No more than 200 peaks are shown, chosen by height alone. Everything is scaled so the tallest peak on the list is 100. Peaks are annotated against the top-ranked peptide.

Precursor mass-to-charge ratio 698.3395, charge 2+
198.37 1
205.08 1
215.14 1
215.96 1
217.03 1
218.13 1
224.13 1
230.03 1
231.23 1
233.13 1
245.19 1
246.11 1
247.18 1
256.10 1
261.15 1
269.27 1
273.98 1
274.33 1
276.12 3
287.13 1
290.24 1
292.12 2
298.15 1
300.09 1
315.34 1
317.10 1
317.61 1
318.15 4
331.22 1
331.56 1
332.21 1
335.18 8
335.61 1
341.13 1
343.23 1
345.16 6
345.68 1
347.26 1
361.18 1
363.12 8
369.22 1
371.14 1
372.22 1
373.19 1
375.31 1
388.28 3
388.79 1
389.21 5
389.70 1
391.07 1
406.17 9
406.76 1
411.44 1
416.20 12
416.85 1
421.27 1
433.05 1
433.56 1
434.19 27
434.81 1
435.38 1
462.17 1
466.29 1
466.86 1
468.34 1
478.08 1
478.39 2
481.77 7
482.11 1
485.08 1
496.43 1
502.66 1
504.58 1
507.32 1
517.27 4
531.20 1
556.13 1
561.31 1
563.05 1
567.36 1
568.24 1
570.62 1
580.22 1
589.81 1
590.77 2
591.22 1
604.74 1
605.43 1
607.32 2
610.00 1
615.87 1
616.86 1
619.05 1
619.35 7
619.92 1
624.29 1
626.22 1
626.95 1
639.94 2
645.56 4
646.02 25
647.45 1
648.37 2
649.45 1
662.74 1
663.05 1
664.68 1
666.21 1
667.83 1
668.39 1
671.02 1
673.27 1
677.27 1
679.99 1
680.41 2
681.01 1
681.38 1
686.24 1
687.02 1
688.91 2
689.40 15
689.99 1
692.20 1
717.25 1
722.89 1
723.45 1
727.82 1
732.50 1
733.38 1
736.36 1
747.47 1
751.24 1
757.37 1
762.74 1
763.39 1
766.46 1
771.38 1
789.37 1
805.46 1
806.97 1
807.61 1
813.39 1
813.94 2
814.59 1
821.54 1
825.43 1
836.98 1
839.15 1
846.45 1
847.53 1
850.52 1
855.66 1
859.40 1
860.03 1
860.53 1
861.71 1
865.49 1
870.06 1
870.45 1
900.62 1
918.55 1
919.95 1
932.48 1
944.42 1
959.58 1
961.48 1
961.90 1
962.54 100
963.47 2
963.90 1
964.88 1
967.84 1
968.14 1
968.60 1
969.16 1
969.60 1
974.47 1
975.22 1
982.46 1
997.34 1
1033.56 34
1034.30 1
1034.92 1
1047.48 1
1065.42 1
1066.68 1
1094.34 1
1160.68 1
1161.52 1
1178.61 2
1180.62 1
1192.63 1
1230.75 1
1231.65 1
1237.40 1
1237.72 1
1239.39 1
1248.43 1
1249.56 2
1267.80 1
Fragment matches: y8 at 962.54, y9 at 1033.56, b5 at 434.19, p-H2O 2+ at 689.40, b5-H2O at 416.20, a5 at 406.17, a4 at 335.18, b4 at 363.12, y11 2+ at 619.35, y8 2+ at 481.77, b4-H2O at 345.16, y9 2+ at 517.27, b11 at 1178.61, b12 at 1249.56, y8 isotope at 963.47
Sequence: ASGFAPEEEFLAK
Conf.: high, 99%
Matched intensity: 62% | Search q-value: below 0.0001 | Protein match: Uncharacterized protein (AB1Y20_014577, A0AB34IEK0) | Organism: Prymnesium parvum | Precursor neutral mass: 1394.664 Da | Residues whose order the peaks leave open: A1-S2, G3-F4, P6-L11

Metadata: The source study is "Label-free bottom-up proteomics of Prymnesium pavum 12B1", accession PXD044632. Material from Prymnesium parvum was analysed. The sample: strain: 12B1; material: lyophilized cell pellet; extract: tryptic peptides (urea/SDS lysate). Proteins were digested with trypsin. The instrument was Orbitrap Fusion, and the fragmentation method was CID. MS2 resolution: low (0.5 m/z tolerance).